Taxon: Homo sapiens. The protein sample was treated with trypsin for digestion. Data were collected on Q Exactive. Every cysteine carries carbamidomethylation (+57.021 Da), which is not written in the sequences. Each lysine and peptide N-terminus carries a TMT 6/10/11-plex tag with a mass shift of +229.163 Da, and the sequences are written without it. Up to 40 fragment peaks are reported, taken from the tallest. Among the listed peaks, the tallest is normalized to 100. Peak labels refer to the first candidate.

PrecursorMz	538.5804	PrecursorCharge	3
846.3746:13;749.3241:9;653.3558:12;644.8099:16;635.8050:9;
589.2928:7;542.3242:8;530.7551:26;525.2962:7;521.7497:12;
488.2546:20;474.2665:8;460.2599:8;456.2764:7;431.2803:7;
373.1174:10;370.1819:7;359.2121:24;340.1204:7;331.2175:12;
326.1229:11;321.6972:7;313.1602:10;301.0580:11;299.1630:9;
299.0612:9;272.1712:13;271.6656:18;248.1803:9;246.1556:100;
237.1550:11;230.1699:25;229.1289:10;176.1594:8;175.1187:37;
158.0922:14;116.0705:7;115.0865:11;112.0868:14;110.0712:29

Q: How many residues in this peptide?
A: 11 residues long.

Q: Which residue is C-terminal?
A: It is arginine (R).

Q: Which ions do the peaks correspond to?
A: y1 +R = 175.1187, y2 +A = 246.1556, y4 +LD = 474.2665, y5 +D = 589.2928, y6 +C = 749.3241, y7 +P = 846.3746, b2++ +SR = 237.1550, y1-NH3 = 158.0922, y2-NH3 = 229.1289, b2-NH3 = 456.2764, b3-H3PO4 = 542.3242, b3-H3PO4++ = 271.6656, b7-H3PO4++ = 521.7497, b9-H3PO4++ = 635.8050, int. PCD = 373.1174, imm(R-NH3) = 112.0868, cleaved tag = 230.1699

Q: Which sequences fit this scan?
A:
- SRS[+79.9663]QPCDLDAR [very strong]

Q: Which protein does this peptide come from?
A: Protein FAM53C (FAM53C, Q9NYF3), residues 271 to 281.

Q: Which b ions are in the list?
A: b2.